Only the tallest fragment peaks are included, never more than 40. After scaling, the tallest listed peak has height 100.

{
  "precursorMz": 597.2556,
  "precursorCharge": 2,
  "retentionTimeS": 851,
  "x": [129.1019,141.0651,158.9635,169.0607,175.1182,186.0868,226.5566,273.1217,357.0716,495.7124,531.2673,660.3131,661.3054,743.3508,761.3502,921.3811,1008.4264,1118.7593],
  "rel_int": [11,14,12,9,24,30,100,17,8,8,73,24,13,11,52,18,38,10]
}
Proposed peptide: ANSC[Carbamidomethyl]TEPC[Carbamidomethyl]VR
Reliability: very high
Chemical formula: C45H76N16O18S2
Error: +0.1 ppm
Share of listed intensity explained: 64%
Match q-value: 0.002
Peptide ends: one end was not made by the enzyme
Annotation:
b2-NH3	169.06
y1	175.12
b2	186.09
b3	273.12
y8-H2O²⁺	495.71
y4	531.27
y5	660.31
y6-H2O	743.35
y6	761.35
y7	921.38
y8	1008.43

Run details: Conditions of this sample: material: tomb wall material. Digested with trypsin. Spectra were acquired by HCD fragmentation; the instrument was Orbitrap Exploris 480.